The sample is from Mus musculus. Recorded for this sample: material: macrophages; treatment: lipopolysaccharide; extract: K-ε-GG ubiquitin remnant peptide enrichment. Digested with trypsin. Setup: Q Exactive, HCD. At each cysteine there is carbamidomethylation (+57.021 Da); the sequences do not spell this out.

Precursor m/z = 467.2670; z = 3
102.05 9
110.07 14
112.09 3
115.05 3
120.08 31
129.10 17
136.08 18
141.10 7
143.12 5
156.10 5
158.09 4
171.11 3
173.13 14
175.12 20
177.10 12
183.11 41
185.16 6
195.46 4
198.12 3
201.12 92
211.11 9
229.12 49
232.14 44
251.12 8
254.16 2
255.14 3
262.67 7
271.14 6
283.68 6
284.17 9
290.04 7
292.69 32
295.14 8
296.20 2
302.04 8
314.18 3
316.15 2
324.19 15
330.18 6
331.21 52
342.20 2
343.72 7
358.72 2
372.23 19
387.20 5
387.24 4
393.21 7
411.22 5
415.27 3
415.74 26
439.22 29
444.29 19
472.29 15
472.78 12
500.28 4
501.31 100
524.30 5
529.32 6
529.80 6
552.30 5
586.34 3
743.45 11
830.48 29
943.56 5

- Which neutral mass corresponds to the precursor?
  1398.779 Da, calculated as (m/z − 1.00728) × 3.

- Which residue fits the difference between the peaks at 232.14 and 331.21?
  For a gap of 99.07, the match is valine (V), with residue mass 99.07.

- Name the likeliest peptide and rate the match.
  EVLDISK[GG]GLVGR, 0.99

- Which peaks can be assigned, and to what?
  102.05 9 a1
110.07 14 unknown
112.09 3 imm. R-NH3
115.05 3 unknown
120.08 31 unknown
129.10 17 unknown
136.08 18 unknown
141.10 7 unknown
143.12 5 internal GL-CO
156.10 5 unknown
158.09 4 y1-NH3
171.11 3 internal GL
173.13 14 unknown
175.12 20 y1
177.10 12 unknown
183.11 41 unknown
185.16 6 unknown
195.46 4 unknown
198.12 3 unknown
201.12 92 a2
211.11 9 b2-H2O
229.12 49 b2
232.14 44 y2
251.12 8 unknown
254.16 2 unknown
255.14 3 unknown
262.67 7 unknown
271.14 6 unknown
283.68 6 unknown
284.17 9 unknown
290.04 7 unknown
292.69 32 unknown
295.14 8 unknown
296.20 2 unknown
302.04 8 unknown
314.18 3 y3-NH3
316.15 2 internal DIS
324.19 15 b3-H2O
330.18 6 internal SK[GG]
331.21 52 y3
342.20 2 b3
343.72 7 unknown
358.72 2 unknown
372.23 19 y6++
387.20 5 internal SK[GG]G
387.24 4 unknown
393.21 7 unknown
411.22 5 unknown
415.27 3 unknown
415.74 26 y7++
439.22 29 b4-H2O
444.29 19 y4
472.29 15 y8++
472.78 12 unknown
500.28 4 internal ISK[GG]G
501.31 100 y5
524.30 5 unknown
529.32 6 unknown
529.80 6 y9++
552.30 5 b5-H2O
586.34 3 y10++
743.45 11 y6
830.48 29 y7
943.56 5 y8

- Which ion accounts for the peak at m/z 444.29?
  m/z 444.29 is assigned as y4, that is, the last 4 residues (LVGR), charge 1+.

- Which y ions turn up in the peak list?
  y1, y2, y3, y4, y5, y6, y7, y8, y9 and y10.

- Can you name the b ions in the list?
  b2 and b3.